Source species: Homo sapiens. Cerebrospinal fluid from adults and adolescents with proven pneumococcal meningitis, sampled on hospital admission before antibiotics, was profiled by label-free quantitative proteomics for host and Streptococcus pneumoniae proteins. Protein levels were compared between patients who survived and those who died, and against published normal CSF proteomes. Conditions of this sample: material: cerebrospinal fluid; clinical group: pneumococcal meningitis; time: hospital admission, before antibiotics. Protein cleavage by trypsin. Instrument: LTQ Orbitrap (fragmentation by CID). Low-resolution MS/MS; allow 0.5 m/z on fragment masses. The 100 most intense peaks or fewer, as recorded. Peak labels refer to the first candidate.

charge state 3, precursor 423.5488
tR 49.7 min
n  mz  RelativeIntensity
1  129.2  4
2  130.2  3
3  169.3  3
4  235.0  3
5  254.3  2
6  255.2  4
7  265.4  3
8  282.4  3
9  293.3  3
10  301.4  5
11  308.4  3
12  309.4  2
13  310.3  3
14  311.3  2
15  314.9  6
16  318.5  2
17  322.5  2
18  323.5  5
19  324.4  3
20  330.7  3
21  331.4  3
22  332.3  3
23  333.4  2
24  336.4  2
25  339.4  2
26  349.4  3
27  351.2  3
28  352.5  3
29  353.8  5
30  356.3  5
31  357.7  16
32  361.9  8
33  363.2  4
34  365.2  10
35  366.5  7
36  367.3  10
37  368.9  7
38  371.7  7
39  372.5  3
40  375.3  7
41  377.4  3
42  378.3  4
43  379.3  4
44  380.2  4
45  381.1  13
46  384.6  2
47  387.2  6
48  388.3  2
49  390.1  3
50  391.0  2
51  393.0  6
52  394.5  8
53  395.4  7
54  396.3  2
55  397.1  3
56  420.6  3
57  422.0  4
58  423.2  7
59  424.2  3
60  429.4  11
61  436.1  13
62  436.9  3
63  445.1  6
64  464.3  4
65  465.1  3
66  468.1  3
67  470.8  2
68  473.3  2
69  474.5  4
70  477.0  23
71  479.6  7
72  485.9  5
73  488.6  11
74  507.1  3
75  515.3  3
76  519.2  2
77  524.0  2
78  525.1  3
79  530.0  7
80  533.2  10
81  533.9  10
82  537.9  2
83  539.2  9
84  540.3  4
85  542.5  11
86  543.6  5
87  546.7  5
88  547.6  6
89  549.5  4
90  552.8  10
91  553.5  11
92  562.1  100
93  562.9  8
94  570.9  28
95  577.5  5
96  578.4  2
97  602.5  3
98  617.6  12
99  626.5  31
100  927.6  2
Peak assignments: [(381.1, "y3"), (429.4, "y7(2+)"), (542.5, "y9(2+)"), (570.9, "y10(2+)"), (488.6, "b9(2+)"), (562.1, "b10(2+)"), (533.2, "y9-H2O(2+)"), (552.8, "b10-H2O(2+)"), (436.1, "b8-H2O(2+) or b8-NH3(2+)")]
Best hit: QGLLPVLESFK with a potassium ion in place of a proton (+37.956 Da); the site is not settled (0.90)
Species: Homo sapiens